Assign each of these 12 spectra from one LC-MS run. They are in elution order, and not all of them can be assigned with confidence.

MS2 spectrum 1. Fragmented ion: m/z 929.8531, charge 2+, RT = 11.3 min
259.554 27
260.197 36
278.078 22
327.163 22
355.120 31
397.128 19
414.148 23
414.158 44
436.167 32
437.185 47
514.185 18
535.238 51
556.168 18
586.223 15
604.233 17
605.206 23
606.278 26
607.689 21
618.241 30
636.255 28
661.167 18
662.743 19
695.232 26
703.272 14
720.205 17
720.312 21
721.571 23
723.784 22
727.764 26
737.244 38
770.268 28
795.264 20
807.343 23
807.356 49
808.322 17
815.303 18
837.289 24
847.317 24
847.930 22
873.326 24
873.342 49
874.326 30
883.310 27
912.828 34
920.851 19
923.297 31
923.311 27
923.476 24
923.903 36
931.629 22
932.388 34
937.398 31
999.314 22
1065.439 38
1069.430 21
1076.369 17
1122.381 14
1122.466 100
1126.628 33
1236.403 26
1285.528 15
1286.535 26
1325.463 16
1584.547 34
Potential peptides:
- N(deam)PSNC(cam)YGEESNAVC(cam)EK [0.45]
- NPSN(deam)C(cam)YGEESNAVC(cam)EK [0.40]
Measured neutral mass: 1857.692 Da
Peak annotations for the first candidate:
259.554 27 ?
260.197 36 ?
278.078 22 ?
327.163 22 ?
355.120 31 ?
397.128 19 b4-NH3
414.148 23 ?
414.158 44 b4
436.167 32 ?
437.185 47 ?
514.185 18 ?
535.238 51 ?
556.168 18 ?
586.223 15 ?
604.233 17 ?
605.206 23 ?
606.278 26 y5
607.689 21 ?
618.241 30 ?
636.255 28 ?
661.167 18 ?
662.743 19 ?
695.232 26 ?
703.272 14 ?
720.205 17 ?
720.312 21 ?
721.571 23 ?
723.784 22 ?
727.764 26 ?
737.244 38 b6
770.268 28 ?
795.264 20 ?
807.343 23 ?
807.356 49 y7
808.322 17 ?
815.303 18 y14-NH3 2+
837.289 24 ?
847.317 24 ?
847.930 22 ?
873.326 24 ?
873.342 49 ?
874.326 30 ?
883.310 27 ?
912.828 34 ?
920.851 19 precursor-H2O 2+
923.297 31 ?
923.311 27 b8
923.476 24 ?
923.903 36 ?
931.629 22 ?
932.388 34 ?
937.398 31 ?
999.314 22 ?
1065.439 38 y9
1069.430 21 ?
1076.369 17 ?
1122.381 14 ?
1122.466 100 y10
1126.628 33 ?
1236.403 26 b11-NH3
1285.528 15 y11
1286.535 26 ?
1325.463 16 ?
1584.547 34 ?

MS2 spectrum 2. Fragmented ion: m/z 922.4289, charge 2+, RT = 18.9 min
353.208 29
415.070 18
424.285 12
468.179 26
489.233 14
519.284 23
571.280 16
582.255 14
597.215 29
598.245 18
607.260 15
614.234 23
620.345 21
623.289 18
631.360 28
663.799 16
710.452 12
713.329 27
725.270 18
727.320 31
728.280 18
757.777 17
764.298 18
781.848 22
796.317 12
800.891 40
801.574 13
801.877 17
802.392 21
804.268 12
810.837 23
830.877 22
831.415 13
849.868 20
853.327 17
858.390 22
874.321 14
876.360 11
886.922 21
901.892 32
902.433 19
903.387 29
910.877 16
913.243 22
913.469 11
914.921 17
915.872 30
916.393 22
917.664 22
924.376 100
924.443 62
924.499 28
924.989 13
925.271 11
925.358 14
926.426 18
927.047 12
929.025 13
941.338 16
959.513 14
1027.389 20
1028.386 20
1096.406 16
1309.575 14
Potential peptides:
- AGDSHEQASGSSVLELEK [0.75]
Measured neutral mass: 1842.843 Da
Peak annotations:
353.208 29 ?
415.070 18 ?
424.285 12 ?
468.179 26 b5
489.233 14 ?
519.284 23 ?
571.280 16 ?
582.255 14 ?
597.215 29 b6
598.245 18 b13-H2O 2+
607.260 15 b13 2+
614.234 23 ?
620.345 21 ?
623.289 18 ?
631.360 28 y5
663.799 16 b14 2+
710.452 12 ?
713.329 27 ?
725.270 18 b7
727.320 31 ?
728.280 18 ?
757.777 17 ?
764.298 18 ?
781.848 22 ?
796.317 12 b8
800.891 40 y15 2+
801.574 13 ?
801.877 17 ?
802.392 21 ?
804.268 12 ?
810.837 23 ?
830.877 22 ?
831.415 13 ?
849.868 20 ?
853.327 17 ?
858.390 22 y16 2+
874.321 14 ?
876.360 11 ?
886.922 21 y17 2+
901.892 32 ?
902.433 19 ?
903.387 29 ?
910.877 16 ?
913.243 22 ?
913.469 11 ?
914.921 17 ?
915.872 30 ?
916.393 22 ?
917.664 22 ?
924.376 100 ?
924.443 62 ?
924.499 28 ?
924.989 13 ?
925.271 11 ?
925.358 14 ?
926.426 18 ?
927.047 12 ?
929.025 13 ?
941.338 16 ?
959.513 14 ?
1027.389 20 b11
1028.386 20 b11 isotope
1096.406 16 b12-H2O
1309.575 14 b14-NH3

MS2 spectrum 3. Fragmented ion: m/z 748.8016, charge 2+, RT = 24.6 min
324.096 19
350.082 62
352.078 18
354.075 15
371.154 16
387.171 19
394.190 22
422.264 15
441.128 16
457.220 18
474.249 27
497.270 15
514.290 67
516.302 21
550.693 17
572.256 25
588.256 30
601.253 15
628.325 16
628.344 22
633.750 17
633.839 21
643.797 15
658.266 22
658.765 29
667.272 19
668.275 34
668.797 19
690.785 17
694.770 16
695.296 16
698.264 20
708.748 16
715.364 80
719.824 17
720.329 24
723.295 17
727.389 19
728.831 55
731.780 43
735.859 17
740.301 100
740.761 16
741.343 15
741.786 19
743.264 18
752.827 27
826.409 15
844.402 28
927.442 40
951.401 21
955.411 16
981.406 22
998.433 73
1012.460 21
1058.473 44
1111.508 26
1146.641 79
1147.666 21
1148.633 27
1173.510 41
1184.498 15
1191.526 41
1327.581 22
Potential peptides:
- YC(cam)DMT(-h2o)ESNPLER [0.90]
Modifications: carbamidomethylation on C2 and dehydration on T5; Formula: C61H93N17O23S2; Explained intensity: 31%; Measured neutral mass: 1495.589 Da; Residues the ladder does not order: P9-R12
Peak annotations:
324.096 19 b2
350.082 62 ?
352.078 18 ?
354.075 15 ?
371.154 16 ?
387.171 19 ?
394.190 22 ?
422.264 15 ?
441.128 16 ?
457.220 18 ?
474.249 27 ?
497.270 15 y4-NH3
514.290 67 y4
516.302 21 ?
550.693 17 ?
572.256 25 ?
588.256 30 ?
601.253 15 ?
628.325 16 ?
628.344 22 y5
633.750 17 ?
633.839 21 ?
643.797 15 ?
658.266 22 y11-H2O 2+
658.765 29 y11-NH3 2+
667.272 19 y11 2+
668.275 34 ?
668.797 19 ?
690.785 17 ?
694.770 16 ?
695.296 16 ?
698.264 20 ?
708.748 16 ?
715.364 80 y6
719.824 17 ?
720.329 24 ?
723.295 17 ?
727.389 19 ?
728.831 55 ?
731.780 43 ?
735.859 17 ?
740.301 100 precursor-NH3 2+
740.761 16 ?
741.343 15 ?
741.786 19 ?
743.264 18 ?
752.827 27 ?
826.409 15 y7-H2O
844.402 28 y7
927.442 40 y8
951.401 21 ?
955.411 16 ?
981.406 22 ?
998.433 73 ?
1012.460 21 ?
1058.473 44 y9
1111.508 26 ?
1146.641 79 ?
1147.666 21 ?
1148.633 27 ?
1173.510 41 y10
1184.498 15 ?
1191.526 41 ?
1327.581 22 ?

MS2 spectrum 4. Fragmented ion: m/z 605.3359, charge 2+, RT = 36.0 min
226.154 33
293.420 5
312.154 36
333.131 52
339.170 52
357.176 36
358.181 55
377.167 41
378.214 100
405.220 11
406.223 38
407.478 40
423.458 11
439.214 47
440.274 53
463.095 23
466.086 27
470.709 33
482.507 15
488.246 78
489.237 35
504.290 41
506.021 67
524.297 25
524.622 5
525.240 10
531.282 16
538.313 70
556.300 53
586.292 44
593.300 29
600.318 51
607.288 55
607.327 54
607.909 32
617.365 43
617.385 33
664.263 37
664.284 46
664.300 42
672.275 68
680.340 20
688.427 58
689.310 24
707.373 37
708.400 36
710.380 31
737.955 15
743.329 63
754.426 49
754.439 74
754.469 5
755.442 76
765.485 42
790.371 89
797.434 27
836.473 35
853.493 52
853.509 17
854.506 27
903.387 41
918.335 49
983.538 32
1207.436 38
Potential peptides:
- LNEVHLVVMR [0.75]
Measured neutral mass: 1208.657 Da
Peak annotations:
226.154 33 ?
293.420 5 ?
312.154 36 ?
333.131 52 ?
339.170 52 b3-H2O
357.176 36 b3
358.181 55 ?
377.167 41 ?
378.214 100 ?
405.220 11 y3
406.223 38 ?
407.478 40 ?
423.458 11 ?
439.214 47 b4-NH3
440.274 53 ?
463.095 23 ?
466.086 27 ?
470.709 33 ?
482.507 15 ?
488.246 78 ?
489.237 35 ?
504.290 41 y4
506.021 67 ?
524.297 25 ?
524.622 5 ?
525.240 10 ?
531.282 16 ?
538.313 70 ?
556.300 53 ?
586.292 44 ?
593.300 29 b5
600.318 51 ?
607.288 55 ?
607.327 54 ?
607.909 32 ?
617.365 43 ?
617.385 33 y5
664.263 37 ?
664.284 46 ?
664.300 42 ?
672.275 68 ?
680.340 20 ?
688.427 58 ?
689.310 24 ?
707.373 37 ?
708.400 36 ?
710.380 31 ?
737.955 15 ?
743.329 63 ?
754.426 49 ?
754.439 74 y6
754.469 5 ?
755.442 76 ?
765.485 42 ?
790.371 89 ?
797.434 27 ?
836.473 35 y7-NH3
853.493 52 ?
853.509 17 y7
854.506 27 ?
903.387 41 ?
918.335 49 ?
983.538 32 ?
1207.436 38 ?

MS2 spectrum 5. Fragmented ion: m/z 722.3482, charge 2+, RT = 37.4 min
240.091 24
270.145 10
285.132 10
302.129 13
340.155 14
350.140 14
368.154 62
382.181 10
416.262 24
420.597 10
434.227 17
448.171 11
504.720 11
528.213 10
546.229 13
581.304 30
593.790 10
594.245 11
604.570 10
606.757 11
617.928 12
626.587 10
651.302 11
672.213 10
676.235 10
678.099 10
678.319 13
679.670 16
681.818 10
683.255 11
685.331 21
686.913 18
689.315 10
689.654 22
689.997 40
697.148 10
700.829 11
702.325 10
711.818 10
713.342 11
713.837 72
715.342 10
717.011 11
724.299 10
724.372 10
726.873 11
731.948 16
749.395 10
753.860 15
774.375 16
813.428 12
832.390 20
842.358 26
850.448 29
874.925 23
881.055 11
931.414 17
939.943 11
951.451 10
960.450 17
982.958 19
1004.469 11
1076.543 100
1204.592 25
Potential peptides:
- QE(-h2o)QPETFWIQR [0.85]
Modifications: dehydration on E2; Formula: C66H94N18O19; Explained intensity: 41%; Measured neutral mass: 1442.682 Da; Residues the ladder does not order: Q1-E2, P4-E5, I9-R11
Peak annotations:
240.091 24 b2
270.145 10 ?
285.132 10 ?
302.129 13 ?
340.155 14 a3
350.140 14 b3-H2O
368.154 62 b3
382.181 10 ?
416.262 24 y3
420.597 10 ?
434.227 17 ?
448.171 11 b4-NH3
504.720 11 ?
528.213 10 ?
546.229 13 ?
581.304 30 ?
593.790 10 y9-H2O 2+
594.245 11 b5
604.570 10 ?
606.757 11 ?
617.928 12 ?
626.587 10 ?
651.302 11 ?
672.213 10 ?
676.235 10 ?
678.099 10 ?
678.319 13 ?
679.670 16 ?
681.818 10 ?
683.255 11 ?
685.331 21 ?
686.913 18 ?
689.315 10 ?
689.654 22 ?
689.997 40 ?
697.148 10 ?
700.829 11 ?
702.325 10 ?
711.818 10 ?
713.342 11 precursor-H2O 2+
713.837 72 precursor-NH3 2+
715.342 10 ?
717.011 11 ?
724.299 10 ?
724.372 10 ?
726.873 11 ?
731.948 16 ?
749.395 10 y5
753.860 15 ?
774.375 16 internal PETFWI
813.428 12 ?
832.390 20 ?
842.358 26 b7
850.448 29 y6
874.925 23 ?
881.055 11 ?
931.414 17 ?
939.943 11 ?
951.451 10 ?
960.450 17 ?
982.958 19 ?
1004.469 11 ?
1076.543 100 y8
1204.592 25 y9

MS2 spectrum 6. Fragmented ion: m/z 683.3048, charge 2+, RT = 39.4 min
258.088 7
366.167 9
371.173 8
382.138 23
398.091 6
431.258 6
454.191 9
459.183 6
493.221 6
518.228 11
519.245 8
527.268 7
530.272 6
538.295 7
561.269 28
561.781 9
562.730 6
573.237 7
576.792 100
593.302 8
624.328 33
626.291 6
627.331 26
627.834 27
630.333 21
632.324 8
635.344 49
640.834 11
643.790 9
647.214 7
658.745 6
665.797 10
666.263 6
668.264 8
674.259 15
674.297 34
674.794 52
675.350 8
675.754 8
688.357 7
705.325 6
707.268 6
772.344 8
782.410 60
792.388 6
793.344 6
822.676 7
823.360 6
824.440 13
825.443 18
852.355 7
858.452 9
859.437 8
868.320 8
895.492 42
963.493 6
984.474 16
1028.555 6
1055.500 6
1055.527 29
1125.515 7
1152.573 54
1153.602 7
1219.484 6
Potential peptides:
- EDHC(cam)SLGSYGLK [0.75]
Measured neutral mass: 1364.595 Da
Peak annotations:
258.088 7 ?
366.167 9 ?
371.173 8 ?
382.138 23 b3
398.091 6 ?
431.258 6 ?
454.191 9 ?
459.183 6 ?
493.221 6 ?
518.228 11 ?
519.245 8 ?
527.268 7 ?
530.272 6 ?
538.295 7 ?
561.269 28 y10 2+
561.781 9 ?
562.730 6 ?
573.237 7 ?
576.792 100 ?
593.302 8 ?
624.328 33 y6
626.291 6 ?
627.331 26 ?
627.834 27 ?
630.333 21 ?
632.324 8 ?
635.344 49 ?
640.834 11 ?
643.790 9 ?
647.214 7 ?
658.745 6 ?
665.797 10 ?
666.263 6 ?
668.264 8 ?
674.259 15 ?
674.297 34 precursor-H2O 2+
674.794 52 precursor-NH3 2+
675.350 8 ?
675.754 8 ?
688.357 7 ?
705.325 6 ?
707.268 6 ?
772.344 8 ?
782.410 60 ?
792.388 6 ?
793.344 6 ?
822.676 7 ?
823.360 6 ?
824.440 13 y8
825.443 18 ?
852.355 7 ?
858.452 9 ?
859.437 8 ?
868.320 8 b8-H2O
895.492 42 ?
963.493 6 ?
984.474 16 y9
1028.555 6 ?
1055.500 6 ?
1055.527 29 ?
1125.515 7 ?
1152.573 54 ?
1153.602 7 ?
1219.484 6 b11

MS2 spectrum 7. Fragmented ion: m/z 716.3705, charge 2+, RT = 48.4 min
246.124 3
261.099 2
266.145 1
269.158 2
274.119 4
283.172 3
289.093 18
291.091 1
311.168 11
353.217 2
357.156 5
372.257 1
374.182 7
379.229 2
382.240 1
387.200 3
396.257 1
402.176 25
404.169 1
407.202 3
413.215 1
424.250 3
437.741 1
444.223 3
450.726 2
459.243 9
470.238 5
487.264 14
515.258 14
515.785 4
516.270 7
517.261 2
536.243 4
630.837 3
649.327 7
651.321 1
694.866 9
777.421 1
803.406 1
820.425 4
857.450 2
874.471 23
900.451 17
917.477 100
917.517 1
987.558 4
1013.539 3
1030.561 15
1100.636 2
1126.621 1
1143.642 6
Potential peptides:
- GAC(cam)LLPK(carb)IETMR [0.90]
Modifications: carbamidomethylation on C3 and carbamylation on K7; Formula: C60H106N18O18S2; Explained intensity: 73%; Measured neutral mass: 1430.726 Da; Residues the ladder does not order: G1-C3, T10-R12
Peak annotations:
246.124 3 internal C(cam)L-CO
261.099 2 a3
266.145 1 ?
269.158 2 internal PK(carb)
274.119 4 internal C(cam)L
283.172 3 ?
289.093 18 b3
291.091 1 ?
311.168 11 ?
353.217 2 ?
357.156 5 ?
372.257 1 ?
374.182 7 a4
379.229 2 ?
382.240 1 internal LPK(carb)
387.200 3 internal C(cam)LL
396.257 1 ?
402.176 25 b4
404.169 1 ?
407.202 3 y3
413.215 1 ?
424.250 3 ?
437.741 1 ?
444.223 3 ?
450.726 2 y7-NH3 2+
459.243 9 y7 2+
470.238 5 ?
487.264 14 a5
515.258 14 b5
515.785 4 y8 2+
516.270 7 ?
517.261 2 ?
536.243 4 y4
630.837 3 ?
649.327 7 y5
651.321 1 ?
694.866 9 ?
777.421 1 ?
803.406 1 y6-NH3
820.425 4 y6
857.450 2 ?
874.471 23 ?
900.451 17 y7-NH3
917.477 100 y7
917.517 1 ?
987.558 4 ?
1013.539 3 y8-NH3
1030.561 15 y8
1100.636 2 ?
1126.621 1 y9-NH3
1143.642 6 y9

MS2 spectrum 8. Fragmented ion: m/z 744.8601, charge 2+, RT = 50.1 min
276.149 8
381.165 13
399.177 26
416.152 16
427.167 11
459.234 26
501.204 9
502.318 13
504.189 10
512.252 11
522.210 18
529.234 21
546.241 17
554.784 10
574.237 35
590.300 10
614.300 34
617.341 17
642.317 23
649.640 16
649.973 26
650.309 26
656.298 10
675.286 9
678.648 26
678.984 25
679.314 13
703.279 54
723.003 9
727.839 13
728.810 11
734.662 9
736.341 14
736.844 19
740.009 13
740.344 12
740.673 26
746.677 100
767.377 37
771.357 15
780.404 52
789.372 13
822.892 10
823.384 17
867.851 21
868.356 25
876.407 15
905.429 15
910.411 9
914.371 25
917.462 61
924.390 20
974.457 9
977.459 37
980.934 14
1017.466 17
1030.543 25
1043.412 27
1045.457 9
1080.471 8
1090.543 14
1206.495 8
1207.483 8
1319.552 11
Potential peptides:
- FNHLTSWLEDAR [0.75]
Measured neutral mass: 1487.706 Da
Peak annotations:
276.149 8 ?
381.165 13 b3-H2O
399.177 26 b3
416.152 16 ?
427.167 11 ?
459.234 26 ?
501.204 9 ?
502.318 13 ?
504.189 10 ?
512.252 11 b4
522.210 18 ?
529.234 21 ?
546.241 17 ?
554.784 10 ?
574.237 35 ?
590.300 10 ?
614.300 34 y10 2+
617.341 17 ?
642.317 23 ?
649.640 16 ?
649.973 26 ?
650.309 26 ?
656.298 10 ?
675.286 9 ?
678.648 26 ?
678.984 25 ?
679.314 13 ?
703.279 54 ?
723.003 9 ?
727.839 13 ?
728.810 11 ?
734.662 9 ?
736.341 14 precursor-NH3 2+
736.844 19 precursor-NH3 2+ isotope
740.009 13 ?
740.344 12 ?
740.673 26 ?
746.677 100 ?
767.377 37 ?
771.357 15 y6-H2O
780.404 52 ?
789.372 13 y6
822.892 10 ?
823.384 17 ?
867.851 21 ?
868.356 25 ?
876.407 15 y7
905.429 15 ?
910.411 9 ?
914.371 25 ?
917.462 61 ?
924.390 20 ?
974.457 9 ?
977.459 37 y8
980.934 14 ?
1017.466 17 ?
1030.543 25 ?
1043.412 27 ?
1045.457 9 ?
1080.471 8 ?
1090.543 14 y9
1206.495 8 ?
1207.483 8 ?
1319.552 11 ?

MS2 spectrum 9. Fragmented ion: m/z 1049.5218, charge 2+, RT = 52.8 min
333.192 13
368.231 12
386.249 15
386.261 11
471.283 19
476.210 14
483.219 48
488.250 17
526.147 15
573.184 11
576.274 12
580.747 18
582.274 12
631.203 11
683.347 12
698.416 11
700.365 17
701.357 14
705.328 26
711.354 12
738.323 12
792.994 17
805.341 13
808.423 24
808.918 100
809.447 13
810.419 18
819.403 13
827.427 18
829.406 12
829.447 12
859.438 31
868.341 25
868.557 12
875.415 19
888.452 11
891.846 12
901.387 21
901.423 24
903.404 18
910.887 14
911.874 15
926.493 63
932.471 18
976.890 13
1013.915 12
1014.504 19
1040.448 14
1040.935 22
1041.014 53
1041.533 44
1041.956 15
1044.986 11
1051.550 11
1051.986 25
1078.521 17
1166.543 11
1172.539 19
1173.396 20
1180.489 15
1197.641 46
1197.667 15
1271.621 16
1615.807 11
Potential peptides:
- AFYTPTGYGTLVQEGGAPIR [0.60]
Measured neutral mass: 2097.029 Da
Peak annotations:
333.192 13 ?
368.231 12 y3-NH3
386.249 15 ?
386.261 11 ?
471.283 19 ?
476.210 14 internal PTGYG
483.219 48 b4
488.250 17 ?
526.147 15 ?
573.184 11 ?
576.274 12 ?
580.747 18 ?
582.274 12 ?
631.203 11 ?
683.347 12 ?
698.416 11 ?
700.365 17 y14-H2O 2+
701.357 14 ?
705.328 26 ?
711.354 12 ?
738.323 12 ?
792.994 17 ?
805.341 13 ?
808.423 24 y16 2+
808.918 100 ?
809.447 13 ?
810.419 18 y8-NH3
819.403 13 ?
827.427 18 y8
829.406 12 ?
829.447 12 ?
859.438 31 ?
868.341 25 ?
868.557 12 ?
875.415 19 ?
888.452 11 ?
891.846 12 ?
901.387 21 ?
901.423 24 b8
903.404 18 ?
910.887 14 ?
911.874 15 ?
926.493 63 y9
932.471 18 ?
976.890 13 ?
1013.915 12 ?
1014.504 19 ?
1040.448 14 ?
1040.935 22 ?
1041.014 53 precursor-NH3 2+
1041.533 44 ?
1041.956 15 ?
1044.986 11 ?
1051.550 11 ?
1051.986 25 ?
1078.521 17 ?
1166.543 11 ?
1172.539 19 b11
1173.396 20 ?
1180.489 15 ?
1197.641 46 ?
1197.667 15 y12
1271.621 16 b12
1615.807 11 y16

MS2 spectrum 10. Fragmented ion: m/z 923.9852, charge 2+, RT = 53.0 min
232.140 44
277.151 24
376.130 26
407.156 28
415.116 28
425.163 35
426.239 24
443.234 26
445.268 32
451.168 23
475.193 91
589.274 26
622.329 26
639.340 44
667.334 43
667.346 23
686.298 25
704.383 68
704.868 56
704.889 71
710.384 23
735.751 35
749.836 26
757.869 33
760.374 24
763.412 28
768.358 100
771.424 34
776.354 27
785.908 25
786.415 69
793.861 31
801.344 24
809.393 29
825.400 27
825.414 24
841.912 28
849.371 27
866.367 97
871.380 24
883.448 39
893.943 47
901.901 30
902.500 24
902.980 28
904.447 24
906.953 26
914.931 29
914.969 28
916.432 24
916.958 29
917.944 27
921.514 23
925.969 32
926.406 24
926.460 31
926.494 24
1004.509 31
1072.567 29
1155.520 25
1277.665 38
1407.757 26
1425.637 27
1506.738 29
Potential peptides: unknown
Measured neutral mass: 1845.956 Da

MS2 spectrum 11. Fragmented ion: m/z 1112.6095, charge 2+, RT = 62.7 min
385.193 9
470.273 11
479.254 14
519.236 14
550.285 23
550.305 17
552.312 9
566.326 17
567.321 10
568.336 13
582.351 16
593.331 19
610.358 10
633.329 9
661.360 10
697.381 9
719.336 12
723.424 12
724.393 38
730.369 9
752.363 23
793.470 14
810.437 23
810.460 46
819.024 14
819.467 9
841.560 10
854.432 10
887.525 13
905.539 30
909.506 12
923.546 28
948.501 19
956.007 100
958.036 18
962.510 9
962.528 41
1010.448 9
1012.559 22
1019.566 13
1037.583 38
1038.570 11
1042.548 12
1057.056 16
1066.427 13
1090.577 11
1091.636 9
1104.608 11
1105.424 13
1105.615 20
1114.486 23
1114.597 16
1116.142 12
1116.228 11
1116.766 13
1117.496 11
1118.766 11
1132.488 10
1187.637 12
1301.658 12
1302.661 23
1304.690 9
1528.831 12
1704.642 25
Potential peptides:
- ISIPANTLINPQPITTFQQK [0.90]
Modifications: none; Formula: C101H166N26O30; Explained intensity: 35%; Measured neutral mass: 2223.204 Da; Residues the ladder does not order: I1-S2, P4-T7, P13-T16, F17-K20
Peak annotations:
385.193 9 ?
470.273 11 ?
479.254 14 ?
519.236 14 ?
550.285 23 ?
550.305 17 y4
552.312 9 ?
566.326 17 ?
567.321 10 ?
568.336 13 ?
582.351 16 ?
593.331 19 ?
610.358 10 ?
633.329 9 y5-H2O
661.360 10 ?
697.381 9 b7
719.336 12 ?
723.424 12 ?
724.393 38 ?
730.369 9 ?
752.363 23 ?
793.470 14 ?
810.437 23 ?
810.460 46 b8
819.024 14 ?
819.467 9 ?
841.560 10 ?
854.432 10 ?
887.525 13 ?
905.539 30 b9-H2O
909.506 12 ?
923.546 28 b9
948.501 19 ?
956.007 100 y17 2+
958.036 18 ?
962.510 9 ?
962.528 41 y8
1010.448 9 ?
1012.559 22 y18 2+
1019.566 13 b10-H2O
1037.583 38 b10
1038.570 11 ?
1042.548 12 ?
1057.056 16 ?
1066.427 13 ?
1090.577 11 y9
1091.636 9 ?
1104.608 11 ?
1105.424 13 ?
1105.615 20 ?
1114.486 23 ?
1114.597 16 ?
1116.142 12 ?
1116.228 11 ?
1116.766 13 ?
1117.496 11 ?
1118.766 11 ?
1132.488 10 ?
1187.637 12 y10
1301.658 12 y11
1302.661 23 ?
1304.690 9 ?
1528.831 12 ?
1704.642 25 ?

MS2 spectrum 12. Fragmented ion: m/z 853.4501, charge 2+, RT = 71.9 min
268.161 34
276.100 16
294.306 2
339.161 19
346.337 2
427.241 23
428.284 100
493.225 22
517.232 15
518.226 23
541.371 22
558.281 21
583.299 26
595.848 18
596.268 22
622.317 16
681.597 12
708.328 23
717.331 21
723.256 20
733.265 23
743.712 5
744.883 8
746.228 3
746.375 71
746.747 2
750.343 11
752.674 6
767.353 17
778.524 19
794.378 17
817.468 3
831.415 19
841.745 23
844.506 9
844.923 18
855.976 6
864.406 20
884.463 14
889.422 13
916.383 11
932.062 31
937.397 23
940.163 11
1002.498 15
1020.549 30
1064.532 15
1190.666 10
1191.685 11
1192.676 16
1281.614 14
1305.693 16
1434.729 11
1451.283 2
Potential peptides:
- TAVEDPYLFELPALK [0.85]
Modifications: none; Formula: C81H124N16O24; Explained intensity: 21%; Measured neutral mass: 1704.886 Da; Residues the ladder does not order: T1-V3, P6-L8, F9-E10, P12-K15
Peak annotations:
268.161 34 ?
276.100 16 ?
294.306 2 ?
339.161 19 ?
346.337 2 ?
427.241 23 ?
428.284 100 y4
493.225 22 ?
517.232 15 ?
518.226 23 ?
541.371 22 y5
558.281 21 ?
583.299 26 ?
595.848 18 y10 2+
596.268 22 ?
622.317 16 ?
681.597 12 ?
708.328 23 ?
717.331 21 ?
723.256 20 ?
733.265 23 ?
743.712 5 ?
744.883 8 ?
746.228 3 ?
746.375 71 ?
746.747 2 ?
750.343 11 ?
752.674 6 ?
767.353 17 ?
778.524 19 ?
794.378 17 ?
817.468 3 y7
831.415 19 ?
841.745 23 ?
844.506 9 ?
844.923 18 precursor-NH3 2+
855.976 6 ?
864.406 20 ?
884.463 14 ?
889.422 13 b8
916.383 11 ?
932.062 31 ?
937.397 23 ?
940.163 11 ?
1002.498 15 ?
1020.549 30 ?
1064.532 15 ?
1190.666 10 y10
1191.685 11 ?
1192.676 16 ?
1281.614 14 ?
1305.693 16 y11
1434.729 11 y12
1451.283 2 ?

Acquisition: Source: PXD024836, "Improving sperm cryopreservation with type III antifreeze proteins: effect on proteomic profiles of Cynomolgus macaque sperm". Sample details: organism: Macaca fascicularis; material: sperm. The protease used was trypsin. Tandem mass spectra were obtained on timsTOF Pro.